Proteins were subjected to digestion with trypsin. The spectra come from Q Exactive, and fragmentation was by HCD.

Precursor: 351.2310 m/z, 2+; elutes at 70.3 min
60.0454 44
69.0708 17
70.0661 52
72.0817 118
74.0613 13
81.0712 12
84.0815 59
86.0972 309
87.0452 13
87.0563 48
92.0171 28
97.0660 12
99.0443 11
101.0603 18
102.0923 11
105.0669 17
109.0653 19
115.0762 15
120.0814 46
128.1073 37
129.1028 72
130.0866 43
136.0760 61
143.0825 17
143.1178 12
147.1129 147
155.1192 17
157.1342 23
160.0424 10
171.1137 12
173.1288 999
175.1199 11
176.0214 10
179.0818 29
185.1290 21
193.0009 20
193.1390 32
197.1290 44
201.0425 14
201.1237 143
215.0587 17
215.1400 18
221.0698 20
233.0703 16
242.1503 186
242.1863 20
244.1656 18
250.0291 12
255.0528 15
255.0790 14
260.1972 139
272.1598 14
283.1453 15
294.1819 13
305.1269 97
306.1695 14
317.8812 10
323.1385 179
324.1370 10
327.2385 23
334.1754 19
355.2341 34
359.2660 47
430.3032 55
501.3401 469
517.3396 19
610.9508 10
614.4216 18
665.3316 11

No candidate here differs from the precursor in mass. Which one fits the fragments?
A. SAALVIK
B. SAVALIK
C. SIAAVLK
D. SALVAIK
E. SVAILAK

C fits best.

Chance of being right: 0.99
Peak labels:
  147.1129 y1
  260.1972 y2
  359.2660 y3
  430.3032 y4
  501.3401 y5
  614.4216 y6
  201.1237 b2
  272.1598 b3
  129.1028 y1-H2O
  130.0866 y1-NH3
  242.1863 y2-H2O
  60.0454 a1
  173.1288 a2
  244.1656 a3
  143.0825 int AA
  143.1178 int AV-CO
  157.1342 int IA-CO
  171.1137 int AV
  185.1290 int IA
  242.1503 int AAV
  355.2341 int IAAV
  72.0817 immonium V
  84.0815 immonium K-NH3
  86.0972 immonium L/I